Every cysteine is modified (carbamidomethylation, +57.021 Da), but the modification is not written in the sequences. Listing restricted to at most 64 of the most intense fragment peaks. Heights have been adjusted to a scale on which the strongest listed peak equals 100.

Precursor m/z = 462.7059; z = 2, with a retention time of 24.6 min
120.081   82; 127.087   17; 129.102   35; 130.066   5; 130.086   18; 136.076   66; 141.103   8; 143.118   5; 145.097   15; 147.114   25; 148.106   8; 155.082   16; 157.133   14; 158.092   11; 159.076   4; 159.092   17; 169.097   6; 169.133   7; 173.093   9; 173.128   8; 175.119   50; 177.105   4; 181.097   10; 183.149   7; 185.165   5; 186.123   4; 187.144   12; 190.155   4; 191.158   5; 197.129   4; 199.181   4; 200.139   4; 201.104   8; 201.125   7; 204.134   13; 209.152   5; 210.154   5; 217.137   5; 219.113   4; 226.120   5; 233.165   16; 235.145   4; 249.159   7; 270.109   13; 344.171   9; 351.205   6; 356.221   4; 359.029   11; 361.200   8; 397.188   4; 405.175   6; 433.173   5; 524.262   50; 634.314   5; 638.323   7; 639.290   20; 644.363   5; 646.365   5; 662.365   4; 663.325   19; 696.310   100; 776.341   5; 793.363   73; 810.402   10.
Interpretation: MPGDYWR
How sure: 0.99
Competing matches: none
Mods: none
Calculated monoisotopic mass: 923.3960 Da
Mass error: +1.4 ppm
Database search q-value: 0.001
Peak assignments: 127.087 [internal PG-CO], 136.076 [imm(Y)], 155.082 [internal PG], 158.092 [y1-NH3], 159.092 [imm(W)], 175.119 [y1], 201.104 [a2], 270.109 [internal PGD], 344.171 [y2-NH3], 361.200 [y2], 397.188 [y6++], 433.173 [internal PGDY], 524.262 [y3], 639.290 [y4], 696.310 [y5], 776.341 [y6-NH3], 793.363 [y6]

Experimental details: The digest was prepared with trypsin. Mass spectrometer Q Exactive HF, fragmentation HCD.